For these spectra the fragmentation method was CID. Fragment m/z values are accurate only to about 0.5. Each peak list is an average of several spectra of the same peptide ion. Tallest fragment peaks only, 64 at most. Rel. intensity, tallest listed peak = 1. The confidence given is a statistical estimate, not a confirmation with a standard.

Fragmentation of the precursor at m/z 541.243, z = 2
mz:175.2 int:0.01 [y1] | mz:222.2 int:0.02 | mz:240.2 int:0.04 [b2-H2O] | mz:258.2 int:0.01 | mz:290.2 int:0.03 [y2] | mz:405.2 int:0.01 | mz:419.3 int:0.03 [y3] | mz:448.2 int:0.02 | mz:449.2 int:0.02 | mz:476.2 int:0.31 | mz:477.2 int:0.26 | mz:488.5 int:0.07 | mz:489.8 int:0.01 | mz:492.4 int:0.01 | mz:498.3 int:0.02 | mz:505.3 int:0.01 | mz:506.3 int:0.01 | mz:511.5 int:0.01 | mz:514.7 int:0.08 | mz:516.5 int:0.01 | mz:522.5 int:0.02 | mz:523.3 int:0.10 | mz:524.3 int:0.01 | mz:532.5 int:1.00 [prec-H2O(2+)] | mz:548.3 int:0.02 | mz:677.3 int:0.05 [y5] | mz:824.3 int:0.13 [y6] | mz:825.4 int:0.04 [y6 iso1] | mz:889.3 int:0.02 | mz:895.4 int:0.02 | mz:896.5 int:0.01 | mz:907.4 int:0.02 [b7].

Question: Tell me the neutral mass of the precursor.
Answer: 1080.471 Da. Working: subtract the proton mass 1.00728 from the m/z, then multiply by 2.

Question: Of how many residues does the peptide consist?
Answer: 8 amino acid residues.

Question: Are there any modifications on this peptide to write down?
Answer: No modification to report.

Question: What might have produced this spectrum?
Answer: EKFEEEDR (99%)

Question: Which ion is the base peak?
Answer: What appears at m/z 532.5 is prec-H2O(2+), namely the whole peptide after loss of water.

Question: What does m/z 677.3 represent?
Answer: The m/z 677.3 peak is y5, meaning the last 5 residues (EEEDR), charge 1+.

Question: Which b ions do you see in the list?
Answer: b7.